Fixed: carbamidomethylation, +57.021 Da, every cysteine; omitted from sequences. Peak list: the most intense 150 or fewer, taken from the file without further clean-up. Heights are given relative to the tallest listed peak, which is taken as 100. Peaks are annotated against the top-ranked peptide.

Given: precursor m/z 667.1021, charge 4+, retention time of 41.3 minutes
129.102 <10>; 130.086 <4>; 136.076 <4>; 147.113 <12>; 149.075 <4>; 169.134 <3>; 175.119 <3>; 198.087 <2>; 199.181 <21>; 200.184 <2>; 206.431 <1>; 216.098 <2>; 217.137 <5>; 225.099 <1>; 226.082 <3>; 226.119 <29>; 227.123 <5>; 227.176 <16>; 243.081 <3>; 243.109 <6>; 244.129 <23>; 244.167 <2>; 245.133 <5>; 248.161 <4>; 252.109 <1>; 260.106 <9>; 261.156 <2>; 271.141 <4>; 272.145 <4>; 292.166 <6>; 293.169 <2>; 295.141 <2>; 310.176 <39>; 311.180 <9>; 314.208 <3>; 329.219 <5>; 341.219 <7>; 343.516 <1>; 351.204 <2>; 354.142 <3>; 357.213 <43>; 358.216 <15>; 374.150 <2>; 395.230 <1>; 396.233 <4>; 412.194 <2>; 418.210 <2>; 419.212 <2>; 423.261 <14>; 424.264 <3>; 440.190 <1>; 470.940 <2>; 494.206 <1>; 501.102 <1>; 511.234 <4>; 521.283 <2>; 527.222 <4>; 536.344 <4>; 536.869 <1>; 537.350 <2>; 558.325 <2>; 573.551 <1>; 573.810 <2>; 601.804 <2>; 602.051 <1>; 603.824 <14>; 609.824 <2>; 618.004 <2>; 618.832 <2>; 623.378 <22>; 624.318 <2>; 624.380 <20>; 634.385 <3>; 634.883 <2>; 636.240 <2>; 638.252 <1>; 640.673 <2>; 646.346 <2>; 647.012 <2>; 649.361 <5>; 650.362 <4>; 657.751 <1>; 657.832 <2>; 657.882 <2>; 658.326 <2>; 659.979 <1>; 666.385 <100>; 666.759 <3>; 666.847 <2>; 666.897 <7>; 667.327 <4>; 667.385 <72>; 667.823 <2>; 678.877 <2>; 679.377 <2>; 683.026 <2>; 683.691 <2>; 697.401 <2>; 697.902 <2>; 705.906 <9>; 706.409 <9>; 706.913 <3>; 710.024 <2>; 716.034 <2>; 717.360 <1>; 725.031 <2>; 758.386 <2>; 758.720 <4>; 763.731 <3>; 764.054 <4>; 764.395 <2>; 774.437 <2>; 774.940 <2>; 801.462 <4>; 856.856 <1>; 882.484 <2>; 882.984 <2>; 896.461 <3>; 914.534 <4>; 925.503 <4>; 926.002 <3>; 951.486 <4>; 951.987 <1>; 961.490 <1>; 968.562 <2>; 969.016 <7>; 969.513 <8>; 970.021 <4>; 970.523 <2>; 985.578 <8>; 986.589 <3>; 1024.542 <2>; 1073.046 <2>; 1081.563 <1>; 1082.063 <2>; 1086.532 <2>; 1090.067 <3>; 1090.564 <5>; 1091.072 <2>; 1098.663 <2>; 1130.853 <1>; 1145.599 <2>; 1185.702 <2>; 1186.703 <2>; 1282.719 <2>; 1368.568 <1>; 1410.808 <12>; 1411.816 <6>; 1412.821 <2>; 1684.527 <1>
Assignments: 129.102 = y1-18, 130.086 = y1-17, 147.113 = y1, 198.087 = GAS-18 internal, 199.181 = a2, 200.184 = a2+i, 216.098 = GAS internal, 226.119 = PGA internal, 227.123 = PGA internal+i, 227.176 = b2, 244.129 = y2-17, 245.133 = y2-17+i, 261.156 = y2, 357.213 = y3-17, 358.216 = y3-17+i, 374.150 = MQN internal, 440.190 = STNH internal, 470.940 = y14(3+), 558.325 = y5, 646.346 = y19(3+), 697.401 = y6-17, 705.906 = y14(2+), 706.409 = y14(2+)+i, 706.913 = y14(2+)+2i, 774.437 = y15(2+), 774.940 = y15(2+)+i, 801.462 = y7, 925.503 = y18(2+), 926.002 = y18(2+)+i, 968.562 = y9-17, 969.016 = y19(2+), 969.513 = y19(2+)+i, 970.021 = y19(2+)+2i, 970.523 = y19(2+)+3i, 985.578 = y9, 986.589 = y9+i, 1090.067 = y21(2+), 1090.564 = y21(2+)+i, 1091.072 = y21(2+)+2i, 1098.663 = y10, 1185.702 = y11, 1186.703 = y11+i, 1410.808 = y14, 1411.816 = y14+i, 1412.821 = y14+2i
Proposed sequence: LLMQNQSSTNHPGASIALSRPSLNK selected as M+1 (confidence 0.85); or something else (confidence 0.15)
Monoisotopic mass: 2663.3813 Da
Backbone bonds with an ion: 13 of 24
Source protein: SOSS complex subunit C (INIP, Q9NRY2)
Position in protein: 29-53
Observed mass: 2664.379 Da (M+1 peak)

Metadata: Sample from Homo sapiens. Experimental condition: clinical group: histologically normal; time: adult; material: CD4+ T cells; extract: basic reversed-phase peptide fractionation; method: basic reversed-phase fractionation, LTQ Orbitrap Elite; fraction: 02. For digestion, trypsin was used. Spectra were acquired by HCD fragmentation.